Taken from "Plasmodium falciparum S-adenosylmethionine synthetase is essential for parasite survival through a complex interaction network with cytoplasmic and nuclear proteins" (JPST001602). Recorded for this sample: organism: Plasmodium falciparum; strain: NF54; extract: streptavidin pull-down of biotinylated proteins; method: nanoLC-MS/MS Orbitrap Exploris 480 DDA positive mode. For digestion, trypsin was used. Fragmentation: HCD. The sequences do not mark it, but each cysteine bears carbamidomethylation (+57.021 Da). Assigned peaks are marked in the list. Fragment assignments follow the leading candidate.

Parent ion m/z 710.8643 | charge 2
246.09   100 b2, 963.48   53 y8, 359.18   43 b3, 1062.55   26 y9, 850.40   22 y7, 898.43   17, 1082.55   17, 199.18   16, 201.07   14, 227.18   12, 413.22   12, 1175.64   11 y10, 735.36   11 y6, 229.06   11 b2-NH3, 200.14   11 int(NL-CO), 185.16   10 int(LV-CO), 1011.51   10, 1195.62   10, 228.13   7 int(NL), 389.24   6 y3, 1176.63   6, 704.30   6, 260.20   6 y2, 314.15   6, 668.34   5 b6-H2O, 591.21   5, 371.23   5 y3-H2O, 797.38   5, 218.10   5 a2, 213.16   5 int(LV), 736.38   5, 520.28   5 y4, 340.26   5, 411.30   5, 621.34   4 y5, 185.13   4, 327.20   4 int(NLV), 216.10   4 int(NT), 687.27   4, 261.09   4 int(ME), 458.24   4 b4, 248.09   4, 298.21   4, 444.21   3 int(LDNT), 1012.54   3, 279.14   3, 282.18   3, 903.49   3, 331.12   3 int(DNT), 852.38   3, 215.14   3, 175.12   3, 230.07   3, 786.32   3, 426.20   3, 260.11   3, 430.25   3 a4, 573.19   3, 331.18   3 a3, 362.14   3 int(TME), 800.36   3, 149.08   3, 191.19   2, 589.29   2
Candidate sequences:
- MNLVLDNTMEIK [very high, 99%]
Elemental formula: C60H105N15O20S2 | Calculated mass: 1419.7102 Da | Precursor error: +2.7 ppm | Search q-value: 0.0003 | Measured neutral mass: 1419.714 Da | Order taken from the database: M1-N2, I11-K12